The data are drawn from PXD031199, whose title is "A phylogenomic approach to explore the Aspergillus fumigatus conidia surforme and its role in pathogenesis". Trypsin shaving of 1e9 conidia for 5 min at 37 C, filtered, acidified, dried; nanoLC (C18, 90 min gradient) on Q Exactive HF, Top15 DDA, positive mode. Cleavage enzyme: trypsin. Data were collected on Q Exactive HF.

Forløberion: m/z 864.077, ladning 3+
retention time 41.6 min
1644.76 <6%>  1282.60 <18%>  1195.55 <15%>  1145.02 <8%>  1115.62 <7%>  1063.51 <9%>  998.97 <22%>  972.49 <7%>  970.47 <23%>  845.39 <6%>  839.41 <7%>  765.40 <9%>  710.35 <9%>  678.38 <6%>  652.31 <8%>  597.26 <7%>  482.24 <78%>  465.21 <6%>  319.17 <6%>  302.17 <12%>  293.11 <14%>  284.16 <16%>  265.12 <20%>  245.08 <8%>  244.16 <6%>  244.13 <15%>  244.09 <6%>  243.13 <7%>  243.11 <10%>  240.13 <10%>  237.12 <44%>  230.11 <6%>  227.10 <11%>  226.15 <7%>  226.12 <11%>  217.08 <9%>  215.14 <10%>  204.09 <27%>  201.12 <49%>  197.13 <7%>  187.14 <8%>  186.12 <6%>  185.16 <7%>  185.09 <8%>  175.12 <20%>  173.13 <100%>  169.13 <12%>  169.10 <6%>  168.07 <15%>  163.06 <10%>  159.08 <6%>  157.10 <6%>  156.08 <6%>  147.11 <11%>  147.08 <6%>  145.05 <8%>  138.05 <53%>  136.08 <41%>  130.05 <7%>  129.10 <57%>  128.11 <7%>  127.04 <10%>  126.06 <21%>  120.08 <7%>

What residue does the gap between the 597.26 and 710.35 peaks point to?
With a residue mass of 113.08, leucine or isoleucine (L/I) matches the gap of 113.09.

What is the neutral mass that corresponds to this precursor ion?
2589.209 Da; that is (m/z − 1.00728) times 3.

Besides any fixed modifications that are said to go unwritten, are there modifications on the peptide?
Nope.

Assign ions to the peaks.
y1: 175.12
y3: 319.17
y4: 482.24
y5: 597.26
y6: 710.35
y8: 970.47
y11: 1282.60
y18++: 998.97
y19++: 1063.51
y20++: 1145.02
y21++: 1195.55
b2: 201.12
b3: 302.17
y4-NH3: 465.21
b3-H2O: 284.16
a2: 173.13
int. PS-CO: 157.10
int. PS: 185.09
int. QP: 226.12
int. QT: 230.11
int. TY-CO: 237.12
int. GGQ: 243.11
int. EGG: 244.09
int. TY: 265.12
int. YE: 293.11
Imm-Y: 136.08

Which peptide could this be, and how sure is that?
TVTYEGGQTSQRPSQPYIDYGSR
Chance of being right: 0.99

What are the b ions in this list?
b2 and b3.

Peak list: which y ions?
y1, y3, y4, y5, y6, y8, y11, y18, y19, y20 and y21.

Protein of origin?
Laccase abr2 (Aud_001733, A0A8E0QIG4, Aspergillus udagawae), residues 361 to 383; it is shared, with other genes numbering 5.

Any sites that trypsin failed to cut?
None were missed.